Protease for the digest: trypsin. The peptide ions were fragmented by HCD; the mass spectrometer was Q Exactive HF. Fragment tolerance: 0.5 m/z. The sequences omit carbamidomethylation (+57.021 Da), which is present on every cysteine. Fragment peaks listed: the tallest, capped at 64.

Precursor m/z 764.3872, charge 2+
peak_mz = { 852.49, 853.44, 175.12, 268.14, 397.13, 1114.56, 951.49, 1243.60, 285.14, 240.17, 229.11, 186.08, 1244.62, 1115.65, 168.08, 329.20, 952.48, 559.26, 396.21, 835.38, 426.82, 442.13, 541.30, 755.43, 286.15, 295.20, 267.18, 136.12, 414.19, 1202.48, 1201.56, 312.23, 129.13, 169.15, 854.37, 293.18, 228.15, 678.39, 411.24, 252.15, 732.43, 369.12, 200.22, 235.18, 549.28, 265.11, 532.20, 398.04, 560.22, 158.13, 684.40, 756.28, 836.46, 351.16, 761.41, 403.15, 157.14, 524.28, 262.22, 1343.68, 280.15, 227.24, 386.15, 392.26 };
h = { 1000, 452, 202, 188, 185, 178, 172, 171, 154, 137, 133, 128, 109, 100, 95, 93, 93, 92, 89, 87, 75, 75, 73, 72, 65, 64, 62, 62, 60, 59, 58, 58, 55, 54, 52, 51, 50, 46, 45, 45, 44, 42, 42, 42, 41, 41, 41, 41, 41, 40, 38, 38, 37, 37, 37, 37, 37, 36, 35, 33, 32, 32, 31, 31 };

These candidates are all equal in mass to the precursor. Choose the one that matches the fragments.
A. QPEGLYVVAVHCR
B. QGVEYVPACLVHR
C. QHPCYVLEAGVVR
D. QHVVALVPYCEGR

Pick B, QGVEYVPACLVHR.

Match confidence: 99%
Assigned peaks: 136.12 = immonium Y | 157.14 = y_1-H2O | 168.08 = b_2-H2O | 175.12 = y_1 | 186.08 = b_2 | 267.18 = b_3-H2O | 268.14 = b_3-NH3 | 285.14 = b_3 | 295.20 = y_2-NH3 | 312.23 = y_2 | 386.15 = a_4 | 396.21 = b_4-H2O | 397.13 = b_4-NH3 | 398.04 = b_4-NH3 iso1 | 411.24 = y_3 | 414.19 = b_4 | 426.82 = y_7²⁺ | 524.28 = y_4 | 549.28 = a_5 | 559.26 = b_5-H2O | 684.40 = y_5 | 835.38 = y_7-NH3 | 836.46 = y_7-NH3 iso1 | 852.49 = y_7 | 853.44 = y_7 iso1 | 951.49 = y_8 | 952.48 = y_8 iso1 | 1114.56 = y_9 | 1115.65 = y_9 iso1 | 1243.60 = y_10 | 1244.62 = y_10 iso1